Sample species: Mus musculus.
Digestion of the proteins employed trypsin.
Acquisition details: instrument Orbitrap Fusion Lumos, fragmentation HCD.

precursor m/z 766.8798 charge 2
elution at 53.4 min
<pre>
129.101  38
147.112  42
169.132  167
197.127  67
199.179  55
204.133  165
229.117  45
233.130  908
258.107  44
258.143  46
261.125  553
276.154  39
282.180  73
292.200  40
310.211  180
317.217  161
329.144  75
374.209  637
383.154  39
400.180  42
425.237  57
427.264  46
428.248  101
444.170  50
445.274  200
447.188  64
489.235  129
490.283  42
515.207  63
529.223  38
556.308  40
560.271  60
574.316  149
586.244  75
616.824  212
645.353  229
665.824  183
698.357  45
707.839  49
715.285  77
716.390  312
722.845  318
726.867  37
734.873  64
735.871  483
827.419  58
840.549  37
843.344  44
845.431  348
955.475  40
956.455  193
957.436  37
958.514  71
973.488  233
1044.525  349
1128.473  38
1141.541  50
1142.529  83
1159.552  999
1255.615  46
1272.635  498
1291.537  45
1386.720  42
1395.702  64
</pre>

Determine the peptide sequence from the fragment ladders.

The precursor at m/z 766.8798, charge 2+, has a neutral mass of 1531.745 Da.

Start at 19.018 (water plus a proton) and follow the y series from the C-terminus:
y1 147.112: +128.094 = K
y2 204.133: +57.021 = G
y3 317.217: +113.084 = L/I
y4 445.274: +128.057 = Q
y5 574.316: +129.042 = E
y6 645.353: +71.037 = A
y7 716.390: +71.037 = A
y8 845.431: +129.041 = E
y9 973.488: +128.057 = Q
y10 1044.525: +71.037 = A
y11 1159.552: +115.027 = D
y12 1272.635: +113.083 = L/I
How far from the last y ion to MH+? 260.12 = a gap that could be L/I + M(+15.99), or P + Y

The b ladder begins at 1.007 (a proton) and is read from the N-terminus:
b2 261.125: +260.118 = a gap that could be L/I + M(+15.99), or P + Y
b3 374.209: +113.084 = L/I
b4 489.235: +115.026 = D
b5 560.271: +71.036 = A

Reading, N- to C-terminus: <260.118>LDAQEAAEQLGK (unresolved stretches are given as masses). Mass does not tell L from I, so L stands for either.

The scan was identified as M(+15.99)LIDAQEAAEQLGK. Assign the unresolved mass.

The gap of 260.118 is M(+15.99)L, calculated 260.119.
Total: 1531.755 Da calculated, 1531.745 Da from the precursor.

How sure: very strong, 99%
Fragment ions: y(11) at 1159.55, a(2) at 233.13, b(3) at 374.21, b(2) at 261.13, y(12) at 1272.64, y(10) at 1044.53, y(8) at 845.43, y(7) at 716.39, y(9) at 973.49, y(6) at 645.35, y(4) at 445.27, y(9)-17 at 956.46, b(3)-64 at 310.21, y(2) at 204.13, y(3) at 317.22, y(5) at 574.32, b(4) at 489.24, y(4)-17 at 428.25, y(11)-17 at 1142.53, internal AQE at 329.14, b(2)-64 at 197.13, b(5) at 560.27, y(8)-18 at 827.42, b(4)-64 at 425.24, internal DAQE at 444.17, y(11)-18 at 1141.54, y(12)-17 at 1255.62, y(4)-18 at 427.26, internal ID at 229.12, internal QE at 258.11, internal AQEA at 400.18, y(1) at 147.11, y(9)-18 at 955.48, y(5)-18 at 556.31, y(1)-18 at 129.10